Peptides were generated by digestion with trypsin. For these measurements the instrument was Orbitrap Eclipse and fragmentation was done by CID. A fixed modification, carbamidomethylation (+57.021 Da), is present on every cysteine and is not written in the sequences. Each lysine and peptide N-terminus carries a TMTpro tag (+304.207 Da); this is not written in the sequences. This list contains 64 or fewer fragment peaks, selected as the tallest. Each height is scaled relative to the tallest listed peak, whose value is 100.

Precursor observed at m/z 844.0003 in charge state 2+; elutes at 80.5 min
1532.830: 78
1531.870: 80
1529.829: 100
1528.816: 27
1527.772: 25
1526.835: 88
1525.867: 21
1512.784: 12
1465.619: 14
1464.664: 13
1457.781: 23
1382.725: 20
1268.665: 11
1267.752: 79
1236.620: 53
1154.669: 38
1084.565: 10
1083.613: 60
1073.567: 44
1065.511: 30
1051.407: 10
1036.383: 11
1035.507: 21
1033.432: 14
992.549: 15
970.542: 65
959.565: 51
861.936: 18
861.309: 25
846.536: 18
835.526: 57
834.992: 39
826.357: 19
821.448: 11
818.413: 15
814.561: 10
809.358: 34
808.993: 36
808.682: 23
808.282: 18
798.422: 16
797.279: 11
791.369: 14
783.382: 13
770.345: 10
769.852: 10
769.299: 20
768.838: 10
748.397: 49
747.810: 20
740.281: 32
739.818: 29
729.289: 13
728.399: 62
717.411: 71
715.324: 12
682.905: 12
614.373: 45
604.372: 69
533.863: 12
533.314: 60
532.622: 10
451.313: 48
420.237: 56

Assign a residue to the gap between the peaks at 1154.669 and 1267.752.
The difference is 113.083, which corresponds to leucine or isoleucine (L/I), residue mass 113.084.

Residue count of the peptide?
Residues: 9.

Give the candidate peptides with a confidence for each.
1. DLALELNYK (0.99)

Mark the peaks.
b1 = 420.237 | y1 = 451.313 | b2 = 533.314 | b3 = 604.372 | y2 = 614.373 | b4 = 717.411 | y3 = 728.399 | p-H2O++ = 834.992 | b6 = 959.565 | y5 = 970.542 | b7 = 1073.567 | y6 = 1083.613 | y7 = 1154.669 | b8 = 1236.620 | y8 = 1267.752